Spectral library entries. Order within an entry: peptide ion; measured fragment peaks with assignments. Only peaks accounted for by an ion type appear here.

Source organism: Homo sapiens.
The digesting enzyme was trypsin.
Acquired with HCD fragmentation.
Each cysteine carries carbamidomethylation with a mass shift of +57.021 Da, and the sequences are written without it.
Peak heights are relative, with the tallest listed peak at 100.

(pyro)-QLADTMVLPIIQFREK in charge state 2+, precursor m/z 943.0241
120.082:6 [imm F] / 129.103:5 [y1-H2O]
147.113:4 [y1] / 183.150:6 [internal LP-CO]
187.073:2 [internal AD] / 199.072:2 [internal DT-H2O]
211.145:5 [internal LP] / 217.083:6 [internal DT]
231.116:1 [internal MV] / 233.096:4 [internal TM]
268.166:1 [a3] / 270.109:8 [internal ADT-H2O]
288.121:4 [internal ADT] / 296.161:4 [b3]
324.229:2 [internal LPI] / 332.165:5 [internal TMV]
348.123:1 [internal DTM] / 411.190:7 [b4]
432.256:3 [y3] / 447.194:1 [internal DTMV]
494.227:48 [b5-H2O] / 512.238:72 [b5]
515.809:7 [y8(2+)] / 572.353:7 [y9(2+)]
579.332:6 [y4] / 615.281:5 [a6]
625.268:45 [b6-H2O] / 643.279:32 [b6]
687.402:2 [y11(2+)] / 707.387:13 [y5]
724.337:3 [b7-H2O] / 737.933:7 [y12(2+)]
742.348:23 [b7] / 820.471:9 [y6]
855.432:4 [b8] / 933.553:2 [y7]
1013.573:5 [y8-NH3] / 1030.609:100 [y8]
1143.693:36 [y9] / 1242.768:14 [y10]
1373.805:6 [y11]
Match probability: 99%

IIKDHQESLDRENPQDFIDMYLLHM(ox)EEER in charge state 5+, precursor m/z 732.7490
120.081:27 [imm F] / 136.076:19 [imm Y]
175.119:17 [y1] / 199.181:100 [a2]
226.119:11 [internal PQ] / 227.176:22 [b2]
261.158:11 [internal FI] / 304.162:43 [y2]
432.734:11 [b7(2+)] / 607.359:23 [b5]
618.293:13 [y9(2+)] / 640.313:24 [b16(3+)]
645.284:12 [y5-CH4SO] / 683.811:17 [y10(2+)]
709.291:21 [y5] / 719.947:13 [precursor-CH4SO(5+)]
720.148:10 [precursor-CH4SO(5+) isotope] / 720.350:16 [precursor-CH4SO(5+) 2nd isotope]
720.550:10 [precursor-CH4SO(5+) 3rd isotope] / 729.348:16 [precursor-NH3(5+)]
729.543:22 [precursor-NH3(5+) isotope] / 741.324:46 [y11(2+)]
782.346:13 [y6-CH4SO] / 789.900:30 [b13(2+)]
790.400:31 [b13(2+) isotope] / 797.867:26 [y12(2+)]
846.338:43 [y6] / 871.408:21 [y13(2+)]
902.450:11 [b15(2+)] / 928.918:27 [y14(2+)]
932.758:10 [y22(3+)] / 959.434:15 [y7]
959.969:17 [b16(2+)] / 1033.512:19 [b17(2+)]
Match probability: 99%

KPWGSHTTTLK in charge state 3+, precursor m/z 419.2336
110.073:23 [imm H] / 129.104:100 [y1-H2O]
130.088:59 [y1-NH3] / 147.114:62 [y1]
159.093:19 [imm W] / 209.130:8 [b2-NH3]
226.157:14 [b2] / 256.147:47 [internal PW-CO]
260.200:22 [y2] / 284.142:42 [internal PW]
341.164:8 [internal PWG] / 341.700:7 [y6-H2O(2+)]
347.180:10 [b6(2+)] / 361.246:12 [y3]
376.537:19 [y10(3+)] / 397.704:9 [b7(2+)]
413.233:37 [precursor-H2O(3+)] / 413.563:65 [precursor-NH3(3+)]
422.733:9 [y8(2+)] / 428.195:7 [internal PWGS]
439.223:13 [b8-H2O(2+)] / 462.296:27 [y4]
489.747:26 [b9-H2O(2+)] / 498.754:9 [b9(2+)]
506.770:14 [y9-H2O(2+)] / 507.265:24 [y9-NH3(2+)]
515.774:37 [y9(2+)] / 546.292:14 [b10-H2O(2+)]
555.295:52 [b10(2+)] / 563.346:51 [y5]
564.297:99 [y10(2+)] / 693.353:9 [b6]
700.403:10 [y6] / 787.435:8 [y7]
826.452:18 [y8-H2O] / 844.460:78 [y8]
1030.540:29 [y9]
Match probability: 99%